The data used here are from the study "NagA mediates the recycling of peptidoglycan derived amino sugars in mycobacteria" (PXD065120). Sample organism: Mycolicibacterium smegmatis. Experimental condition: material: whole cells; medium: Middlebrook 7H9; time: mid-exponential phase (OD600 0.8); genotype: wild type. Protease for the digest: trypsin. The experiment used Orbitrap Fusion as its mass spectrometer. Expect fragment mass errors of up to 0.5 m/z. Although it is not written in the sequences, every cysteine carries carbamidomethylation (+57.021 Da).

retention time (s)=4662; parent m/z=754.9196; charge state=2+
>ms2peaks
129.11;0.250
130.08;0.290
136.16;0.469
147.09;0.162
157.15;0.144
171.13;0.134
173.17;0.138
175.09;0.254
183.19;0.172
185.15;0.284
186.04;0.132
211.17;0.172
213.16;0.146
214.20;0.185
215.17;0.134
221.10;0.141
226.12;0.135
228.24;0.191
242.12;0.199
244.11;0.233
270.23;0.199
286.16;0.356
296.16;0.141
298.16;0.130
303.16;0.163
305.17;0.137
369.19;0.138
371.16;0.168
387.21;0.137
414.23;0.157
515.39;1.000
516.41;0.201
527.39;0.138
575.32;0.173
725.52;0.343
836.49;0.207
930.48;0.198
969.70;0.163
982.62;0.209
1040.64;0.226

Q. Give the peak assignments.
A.
y1 +K	147.09
y3 +SA	305.17
y5 +PL	515.39
y7 +PI	725.52
y9 +EQ	982.62
b2 +DG	173.17
b3 +L	286.16
b4 +Q	414.23
b5 +I	527.39
y1-H2O	129.11
y1-NH3	130.08
y8-NH3	836.49
y5 isotope	516.41

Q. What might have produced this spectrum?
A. DGLQIEQPIPLSAK - confident

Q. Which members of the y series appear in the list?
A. y1, y3, y5, y7 and y9.

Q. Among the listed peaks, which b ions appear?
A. b2, b3, b4 and b5.

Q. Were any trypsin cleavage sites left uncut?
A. Count: 0.

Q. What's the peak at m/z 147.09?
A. The ion y1 accounts for m/z 147.09: the last residue (K), charge 1+.